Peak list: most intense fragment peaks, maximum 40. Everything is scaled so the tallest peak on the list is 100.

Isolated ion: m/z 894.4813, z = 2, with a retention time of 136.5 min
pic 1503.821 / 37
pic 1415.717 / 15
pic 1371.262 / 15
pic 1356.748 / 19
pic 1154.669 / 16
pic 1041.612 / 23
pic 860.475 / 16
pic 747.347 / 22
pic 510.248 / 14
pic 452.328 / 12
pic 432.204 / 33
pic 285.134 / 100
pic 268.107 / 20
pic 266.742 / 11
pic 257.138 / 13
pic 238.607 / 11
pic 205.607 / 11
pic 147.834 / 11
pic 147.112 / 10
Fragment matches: 147.112 -> y1 +K, 1041.612 -> y9, 1356.748 -> y12 +SDL, 1503.821 -> y13 +F, 285.134 -> b2 +FH, 432.204 -> b3 +F, 747.347 -> b6 +SDL, 257.138 -> a2
Interpretation: FHFSDLPLTELELVK
Estimated confidence: strong
Modifications: none
Monoisotopic mass: 1786.9505 Da
Error: -1.4 ppm
Bond coverage: 4 of 14
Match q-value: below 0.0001
Protein's organism: Homo sapiens
Residues the ladder does not order: F1-H2, S4-L6, P7-V14

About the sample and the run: The biological source of the sample is Homo sapiens. Conditions of this sample: material: retinal pigment epithelium, organelle-enriched fraction; clinical group: no AMD (Minnesota Grading System stage 1). Peptides were produced with trypsin as the protease. The data come from Orbitrap Fusion Lumos.